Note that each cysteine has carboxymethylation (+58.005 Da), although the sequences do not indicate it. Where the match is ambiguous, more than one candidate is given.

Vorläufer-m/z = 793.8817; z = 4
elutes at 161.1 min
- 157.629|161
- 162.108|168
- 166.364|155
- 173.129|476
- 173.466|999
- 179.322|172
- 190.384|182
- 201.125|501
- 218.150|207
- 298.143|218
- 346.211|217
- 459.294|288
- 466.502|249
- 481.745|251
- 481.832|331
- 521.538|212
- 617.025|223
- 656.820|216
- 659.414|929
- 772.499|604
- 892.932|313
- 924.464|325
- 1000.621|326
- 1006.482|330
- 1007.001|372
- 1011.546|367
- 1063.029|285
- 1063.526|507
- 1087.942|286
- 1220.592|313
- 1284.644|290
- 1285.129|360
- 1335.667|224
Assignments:
* 218.150 = y(2) +AK
* 346.211 = y(3) +Q
* 459.294 = y(4) +L
* 659.414 = y(6) +SL
* 772.499 = y(7) +L
* 1000.621 = y(9) +DL
* 1006.482 = y(18) 2+
* 1063.029 = y(19) 2+ +L
* 1220.592 = y(22) 2+ +DSL
* 1284.644 = y(24) 2+ +GA
* 201.125 = b(2) +LS
* 298.143 = b(3)-H2O
* 173.129 = a(2)
* 1063.526 = y(19) 2+ M+1
Candidate: LSDSTTGADSLLDISSEADQQDLLSLLQAK + a calcium ion in place of two protons (+37.947 Da) (site open), 40%

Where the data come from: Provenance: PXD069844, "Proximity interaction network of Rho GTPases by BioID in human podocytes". The sample originates from Homo sapiens. BioID proximity labelling in immortalized human podocytes with BirA-tagged RhoA, Rac1 and Cdc42 baits. Baits cover wild-type, nucleotide-free and constitutively active forms to map interactors of each nucleotide state. Recorded for this sample: material: immortalized podocytes, streptavidin pulldown; treatment: BioID bait Rac1; genotype: wild type. Cleaved with trypsin. Instrument used: Orbitrap Fusion.